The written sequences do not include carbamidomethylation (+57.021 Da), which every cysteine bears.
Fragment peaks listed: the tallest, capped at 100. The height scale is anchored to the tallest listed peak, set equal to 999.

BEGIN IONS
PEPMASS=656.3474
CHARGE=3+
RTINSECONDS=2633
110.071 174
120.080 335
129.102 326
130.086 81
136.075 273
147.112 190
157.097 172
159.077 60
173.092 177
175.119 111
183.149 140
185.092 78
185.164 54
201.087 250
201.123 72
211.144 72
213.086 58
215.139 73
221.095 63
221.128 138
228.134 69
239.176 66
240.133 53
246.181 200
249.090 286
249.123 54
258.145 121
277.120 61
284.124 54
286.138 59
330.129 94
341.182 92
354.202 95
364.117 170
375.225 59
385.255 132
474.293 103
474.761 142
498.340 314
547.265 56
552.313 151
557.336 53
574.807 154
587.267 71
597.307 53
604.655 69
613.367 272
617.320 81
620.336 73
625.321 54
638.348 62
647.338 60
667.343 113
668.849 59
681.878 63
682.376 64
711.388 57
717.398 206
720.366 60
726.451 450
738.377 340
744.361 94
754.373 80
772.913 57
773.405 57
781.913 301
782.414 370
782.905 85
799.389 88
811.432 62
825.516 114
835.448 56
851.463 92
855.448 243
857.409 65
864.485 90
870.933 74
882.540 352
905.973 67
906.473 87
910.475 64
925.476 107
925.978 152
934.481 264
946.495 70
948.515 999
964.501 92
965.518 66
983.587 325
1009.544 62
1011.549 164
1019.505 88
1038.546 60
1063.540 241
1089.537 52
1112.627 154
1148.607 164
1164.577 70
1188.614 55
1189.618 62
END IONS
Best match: VGTFEATIHFFKDVEVK
Confidence: 0.99
Modifications: none
Formula: C93H139N21O26
Share of listed intensity explained: 33%
Bonds covered: 13 of 16
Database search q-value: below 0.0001
Neutral mass: 1966.020 Da
Matched peaks: y13^2 13C = 782.414 | imm F = 120.080 | a2 = 129.102 | y13^2 = 781.913 | y16^2 = 934.481 | y14^2 = 855.448 | y12^2 = 717.398 | y2 = 246.181 | y1 = 147.112 | imm H = 110.071 | b2 = 157.097 | y9 = 1148.607 | y8 = 1011.549 | y9^2 = 574.807 | y16-NH3^2 = 925.978 | b3 = 258.145 | y16-H2O^2 = 925.476 | y4 = 474.293 | y7 = 864.485 | y15^2 13C = 906.473 | y1-NH3 = 130.086 | y15^2 = 905.973 | y11^2 13C = 682.376 | y11^2 = 681.878 | y3 = 375.225 | y13-NH3^2 = 773.405 | y13-H2O^2 = 772.913 | b3-H2O = 240.133
Probable co-eluting peptide: AEETGVIDLPLR/2 at m/z 656.86, with y1 = 175.119 | b2 = 201.087 | b3 = 330.129 | y3 = 385.255 | y4 = 498.340 | b6 = 587.267 | y5 = 613.367 | y6 = 726.451 | y7 = 825.516 | y8 = 882.540 | y9 = 983.587 | y10 = 1112.627

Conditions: The sample was taken from Prevotella intermedia ATCC 25611 = DSM 20706. Digested with trypsin. Instrument for these spectra: Orbitrap Fusion Lumos.